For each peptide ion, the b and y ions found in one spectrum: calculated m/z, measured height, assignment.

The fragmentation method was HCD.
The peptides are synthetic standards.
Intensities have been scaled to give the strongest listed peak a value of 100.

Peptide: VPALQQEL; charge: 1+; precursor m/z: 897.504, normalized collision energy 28
132.102 6 y1
197.128 16 b2
261.145 7 y2
268.166 30 b3
381.250 33 b4
389.203 22 y3
509.308 100 b5
517.262 24 y4
630.346 15 y5
637.367 75 b6
701.383 2 y6
766.409 93 b7
798.436 64 y7

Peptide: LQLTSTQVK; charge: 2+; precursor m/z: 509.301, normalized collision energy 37
147.113 60 y1
242.150 100 b2
246.181 18 y2
355.234 5 b3
374.240 10 y3
475.287 13 y4
562.320 31 y5
663.367 65 y6
772.420 7 b7
776.451 75 y7
904.510 7 y8

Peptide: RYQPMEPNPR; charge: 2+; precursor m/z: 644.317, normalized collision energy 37
175.119 100 y1
272.172 26 y2
320.172 11 b2
448.230 25 b3
483.267 83 y4
612.310 11 y5
676.324 15 b5
743.350 17 y6
805.366 73 b6
840.403 44 y7
968.462 25 y8
1016.462 56 b8
1131.525 50 y9

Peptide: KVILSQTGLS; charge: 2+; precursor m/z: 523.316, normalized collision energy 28
106.050 25 y1
219.134 21 y2
228.171 5 b2
276.155 3 y3
335.218 1 b6 2+
341.255 19 b3
377.203 11 y4
385.742 6 b7 2+
414.253 12 b8 2+
454.339 29 b4
470.795 4 b9 2+
541.371 7 b5
592.294 10 y6
669.429 10 b6
705.378 6 y7
770.477 12 b7
818.462 3 y8
827.499 100 b8
940.583 25 b9

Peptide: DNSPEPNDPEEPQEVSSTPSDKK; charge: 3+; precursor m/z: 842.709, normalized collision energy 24
147.113 2 y1
230.077 76 b2
275.208 13 y2
287.663 1 y5 2+
317.109 48 b3
381.703 1 y7 2+
390.235 1 y3
414.162 3 b4
425.219 5 y8 2+
474.753 4 y9 2+
477.267 1 y4
539.275 2 y10 2+
543.205 18 b5
574.320 15 y5
603.304 1 y11 2+
640.257 5 b6
651.830 34 y12 2+
675.367 3 y6
716.352 5 y13 2+
762.399 6 y7
829.399 45 y15 2+
849.431 19 y8
869.327 4 b8
886.913 7 y16 2+
943.934 3 y17 2+
948.500 6 y9
992.461 100 y18 2+
1056.982 6 y19 2+
1077.542 3 y10
1095.422 1 b10
1105.508 63 y20 2+
1149.024 8 y21 2+
1205.601 1 y11
1224.465 3 b11
1302.654 7 y12
1431.696 1 y13
1449.576 1 b13
1657.792 4 y15

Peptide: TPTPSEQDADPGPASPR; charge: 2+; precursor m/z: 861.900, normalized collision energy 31
175.119 1 y1
199.108 14 b2
272.172 5 y2
300.155 7 b3
359.204 4 y3
484.240 1 b5
527.294 3 y5
584.315 2 y6
613.283 2 b6
681.368 100 y7
712.326 30 y14 2+
741.341 1 b7
762.850 10 y15 2+
796.395 6 y8
811.376 4 y16 2+
856.368 3 b8
867.432 6 y9
927.405 1 b9
982.459 6 y10
1042.432 21 b10
1110.517 7 y11
1239.560 3 y12
1326.592 5 y13
1423.645 21 y14
1451.629 1 b15
1524.693 3 y15

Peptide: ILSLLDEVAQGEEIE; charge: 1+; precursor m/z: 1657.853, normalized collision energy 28
227.175 6 b2
261.145 4 y2
314.207 17 b3
427.292 42 b4
540.376 19 b5
576.251 4 y5
655.403 36 b6
704.310 36 y6
775.347 52 y7
784.445 79 b7
874.415 17 y8
883.513 100 b8
954.551 73 b9
1003.458 5 y9
1082.609 54 b10
1139.631 31 b11
1268.673 26 b12
1397.716 30 b13
1510.800 10 b14

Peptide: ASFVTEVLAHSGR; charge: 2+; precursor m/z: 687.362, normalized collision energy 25
159.076 4 b2
175.119 7 y1
232.140 7 y2
306.145 37 b3
319.172 21 y3
370.214 2 y7 2+
405.213 24 b4
434.735 4 y8 2+
456.231 39 y4
485.259 20 y9 2+
506.261 10 b5
527.268 53 y5
528.280 11 b10 2+
534.793 23 y10 2+
608.328 35 y11 2+
635.304 13 b6
640.353 60 y6
651.844 11 y12 2+
734.372 13 b7
739.421 43 y7
847.456 7 b8
868.464 43 y8
918.493 7 b9
969.511 100 y9
1055.552 7 b10
1068.580 16 y10
1142.584 4 b11
1215.648 3 y11

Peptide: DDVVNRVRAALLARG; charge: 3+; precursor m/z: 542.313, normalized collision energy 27
231.061 71 b2
330.130 59 b3
414.264 18 y8 2+
463.798 59 y9 2+
477.759 90 b8 2+
513.278 32 b9 2+
529.346 28 y5
600.383 38 y6
605.339 48 b11 2+
648.405 29 y12 2+
661.881 78 b12 2+
671.420 70 y7
697.399 100 b13 2+

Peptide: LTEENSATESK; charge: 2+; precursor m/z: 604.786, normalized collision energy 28
147.113 3 y1
215.139 65 b2
234.145 15 y2
344.182 6 b3
363.187 7 y3
368.677 1 y7 2+
464.235 17 y4
473.224 8 b4
497.720 13 y9 2+
535.272 12 y5
548.244 34 y10 2+
587.267 10 b5
622.304 19 y6
674.299 1 b6
736.347 31 y7
745.336 2 b7
846.384 1 b8
865.390 42 y8
975.427 2 b9
994.432 100 y9
1062.459 1 b10
1095.480 30 y10

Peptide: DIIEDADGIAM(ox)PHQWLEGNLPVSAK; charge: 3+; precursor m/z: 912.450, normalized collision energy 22
147.113 2 y1
229.118 54 b2
305.182 3 y3
342.202 36 b3
471.245 19 b4
501.303 8 y5
586.272 12 b5
657.309 15 b6
728.430 1 y7
739.891 6 y13 2+
772.336 12 b7
785.452 6 y8
788.418 64 y14 2+
829.357 11 b8
854.885 3 b15 2+
861.935 36 y15 2+
897.454 100 y16 2+
914.494 9 y9
942.441 25 b9
953.996 12 y17 2+
975.949 1 b17 2+
982.507 52 y18 2+
1013.479 11 b10
1027.578 3 y10
1040.020 50 y19 2+
1075.539 32 y20 2+
1118.023 1 b20 2+
1133.052 59 y21 2+
1160.514 10 b11
1166.549 2 b21 2+
1197.573 74 y22 2+
1213.658 3 y11
1254.115 19 y23 2+
1259.600 1 b23 2+
1341.716 2 y12
1575.828 2 y14

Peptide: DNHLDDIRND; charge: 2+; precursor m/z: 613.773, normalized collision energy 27
134.045 13 y1
367.136 55 b3
404.189 16 y3
412.183 24 b7 2+
480.220 18 b4
499.239 100 y8 2+
517.273 83 y4
547.255 23 b9 2+
556.260 43 y9 2+
595.247 22 b5
632.300 10 y5
710.274 30 b6
747.327 71 y6
860.411 62 y7

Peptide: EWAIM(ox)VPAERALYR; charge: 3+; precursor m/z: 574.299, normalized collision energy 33
175.119 12 y1
316.129 7 b2
338.182 1 y2
339.706 4 y5 2+
387.166 4 b3
404.227 1 y6 2+
439.746 3 y7 2+
451.266 1 y3
488.272 64 y8 2+
500.250 1 b4
522.303 2 y4
537.806 56 y9 2+
611.324 100 y10 2+
667.866 36 y11 2+
678.405 1 y5
703.385 64 y12 2+
796.424 2 y13 2+
878.484 1 y7
975.537 2 y8
1074.605 1 y9